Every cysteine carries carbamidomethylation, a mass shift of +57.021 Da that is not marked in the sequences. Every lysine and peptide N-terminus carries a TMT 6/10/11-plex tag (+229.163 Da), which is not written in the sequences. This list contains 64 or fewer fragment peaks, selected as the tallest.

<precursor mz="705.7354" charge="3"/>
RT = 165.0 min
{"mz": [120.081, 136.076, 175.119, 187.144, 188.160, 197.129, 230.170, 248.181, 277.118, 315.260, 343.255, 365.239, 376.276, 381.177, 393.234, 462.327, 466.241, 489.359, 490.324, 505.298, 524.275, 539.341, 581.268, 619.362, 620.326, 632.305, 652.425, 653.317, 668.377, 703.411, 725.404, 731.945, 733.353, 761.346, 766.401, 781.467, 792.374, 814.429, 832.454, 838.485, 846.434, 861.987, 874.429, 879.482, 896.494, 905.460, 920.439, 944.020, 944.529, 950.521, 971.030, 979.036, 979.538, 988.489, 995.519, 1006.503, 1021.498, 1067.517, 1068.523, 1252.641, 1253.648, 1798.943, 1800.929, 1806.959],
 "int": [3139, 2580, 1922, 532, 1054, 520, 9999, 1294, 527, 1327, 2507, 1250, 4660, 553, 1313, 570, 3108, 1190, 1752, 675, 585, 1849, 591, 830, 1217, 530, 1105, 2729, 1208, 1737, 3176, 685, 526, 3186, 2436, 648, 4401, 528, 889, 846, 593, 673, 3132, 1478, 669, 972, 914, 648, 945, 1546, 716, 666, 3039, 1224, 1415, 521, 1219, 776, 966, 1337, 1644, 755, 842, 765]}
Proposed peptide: YMELLALRDEYIK
Probability: 99%
Formula: C92[13C]8H161N19[15N]2O26S | Monoisotopic mass: 2114.1851 Da | Source protein: Myotubularin (MTM1, Q13496) | Location: 557-569 | Species: Homo sapiens | Precursor neutral mass: 2114.184 Da | Stretches of unproven order: L7-R8
Explained peaks: 136.08: Y immonium; 230.17: whole tag; 365.24: a1; 376.28: y1; 393.23: b1; 489.36: y2; 524.28: b2; 652.43: y3; 653.32: b3; 731.95: y10 2+; 766.40: b4; 781.47: y4; 861.99: y12 2+; 879.48: b5; 896.49: y5; 950.52: b6

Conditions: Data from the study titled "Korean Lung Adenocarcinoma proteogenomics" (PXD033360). Source organism: Homo sapiens. Experimental condition: material: lung tissue; clinical group: never-smoker lung adenocarcinoma without EGFR or ALK alteration; extract: tryptic peptides, high-pH reversed-phase fraction, global proteome; fraction: 10. The peptides result from digestion with trypsin. Mass spectrometer Q Exactive, fragmentation HCD.